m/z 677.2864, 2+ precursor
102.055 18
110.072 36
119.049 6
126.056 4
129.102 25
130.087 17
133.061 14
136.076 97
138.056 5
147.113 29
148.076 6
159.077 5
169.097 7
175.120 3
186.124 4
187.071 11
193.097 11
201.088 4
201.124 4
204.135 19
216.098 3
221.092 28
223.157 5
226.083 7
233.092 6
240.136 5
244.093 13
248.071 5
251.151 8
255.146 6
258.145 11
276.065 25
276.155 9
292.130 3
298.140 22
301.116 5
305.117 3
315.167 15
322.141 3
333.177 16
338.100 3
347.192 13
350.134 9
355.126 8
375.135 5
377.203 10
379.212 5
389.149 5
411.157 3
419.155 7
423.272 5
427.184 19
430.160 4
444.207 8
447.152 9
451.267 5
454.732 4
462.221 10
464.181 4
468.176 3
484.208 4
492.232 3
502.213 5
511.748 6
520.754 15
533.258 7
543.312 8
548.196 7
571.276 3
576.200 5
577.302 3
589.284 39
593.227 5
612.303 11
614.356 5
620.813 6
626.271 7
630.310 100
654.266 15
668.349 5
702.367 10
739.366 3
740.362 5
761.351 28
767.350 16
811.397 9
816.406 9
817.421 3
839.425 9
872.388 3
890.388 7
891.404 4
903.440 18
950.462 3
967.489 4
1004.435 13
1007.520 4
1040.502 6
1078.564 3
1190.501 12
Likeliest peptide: YGENEMPAEEGK
Confidence in the match: 0.99
Chemical formula: C56H84N14O23S; Monoisotopic mass: 1352.5554 Da; Error: +2.1 ppm; Share of listed intensity explained: 57%; Observed mass: 1352.558 Da; Order not shown by the fragments: none
Peak assignments: 630.31 = y6+, 136.08 = imm Y, 147.11 = y1+, 761.35 = y7+, 221.09 = b2+, 129.10 = y1-H2O+, 298.14 = PAE internal, 204.14 = y2+, 427.18 = PAEE internal, 102.06 = imm E, 130.09 = y1-NH3+, 333.18 = y3+, 315.17 = y3-H2O+, 244.09 = EN internal, 1004.44 = y9+, 1190.50 = y11+, 193.10 = a2+, 187.07 = GE internal, 612.30 = y6-H2O+, 462.22 = y4+, 350.13 = b3+, 447.15 = b4-NH3+, 444.21 = y4-H2O+, 169.10 = PA internal, 226.08 = EN-H2O internal, 890.39 = y8+, 533.26 = y5+, 159.08 = GE-CO internal, 375.14 = NEM internal, 593.23 = b5+, 576.20 = b5-NH3+, 301.12 = GEN internal, 201.09 = AE internal, 484.21 = PAEEG internal, 464.18 = b4+, 430.16 = GENE internal, 186.12 = y2-H2O+, 216.10 = EN-CO internal, 872.39 = y8-H2O+, 322.14 = a3+

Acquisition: Proteins were cut into peptides with trypsin. Fragmentation was done with HCD.